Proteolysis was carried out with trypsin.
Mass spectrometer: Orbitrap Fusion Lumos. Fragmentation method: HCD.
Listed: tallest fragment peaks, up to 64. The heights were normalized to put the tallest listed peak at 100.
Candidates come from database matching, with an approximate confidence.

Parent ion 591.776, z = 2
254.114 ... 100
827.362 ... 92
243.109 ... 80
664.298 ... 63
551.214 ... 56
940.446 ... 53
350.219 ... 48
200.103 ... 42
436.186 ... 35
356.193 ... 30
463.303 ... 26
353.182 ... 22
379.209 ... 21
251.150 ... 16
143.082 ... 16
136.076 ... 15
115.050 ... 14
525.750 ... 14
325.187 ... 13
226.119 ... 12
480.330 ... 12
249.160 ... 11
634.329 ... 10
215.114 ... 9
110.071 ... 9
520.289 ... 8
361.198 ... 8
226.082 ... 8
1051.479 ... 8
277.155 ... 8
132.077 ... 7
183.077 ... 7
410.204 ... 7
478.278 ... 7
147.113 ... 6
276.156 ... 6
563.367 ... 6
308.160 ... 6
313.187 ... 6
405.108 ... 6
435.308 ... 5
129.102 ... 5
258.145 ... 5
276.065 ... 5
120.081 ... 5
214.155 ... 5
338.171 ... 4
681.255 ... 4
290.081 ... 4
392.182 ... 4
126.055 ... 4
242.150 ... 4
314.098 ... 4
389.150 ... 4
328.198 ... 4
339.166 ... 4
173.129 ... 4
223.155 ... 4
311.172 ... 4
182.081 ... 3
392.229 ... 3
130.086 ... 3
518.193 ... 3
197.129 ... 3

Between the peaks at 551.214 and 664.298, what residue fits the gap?
Gap of 113.084 observed, consistent with residue mass 113.084 for leucine or isoleucine (L/I).

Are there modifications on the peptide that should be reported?
Yes. Modification entry: carbamylation on the N-terminus and carbamidomethylation on C7.

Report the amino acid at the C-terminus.
It is lysine (K).

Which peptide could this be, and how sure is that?
[Carbamyl]-AQLYIDC[Carbamidomethyl]EK
Conf.: 85%

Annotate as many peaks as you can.
147.113 y1, 276.156 y2, 436.186 y3, 551.214 y4, 664.298 y5, 827.362 y6, 940.446 y7, 115.050 b1, 243.109 b2, 356.193 b3, 129.102 y1-H2O, 130.086 y1-NH3, 258.145 y2-H2O, 1051.479 y8-NH3, 525.750 y8-H2O^2, 226.082 b2-NH3, 339.166 b3-NH3, 215.114 a2, 328.198 a3, 214.155 int QL-CO, 242.150 int QL, 249.160 int LY-CO, 276.065 int DC[Carbamidomethyl], 277.155 int LY, 290.081 int C[Carbamidomethyl]E, 389.150 int IDC[Carbamidomethyl], 392.182 int YID, 405.108 int DC[Carbamidomethyl]E, 518.193 int IDC[Carbamidomethyl]E, 136.076 immonium Y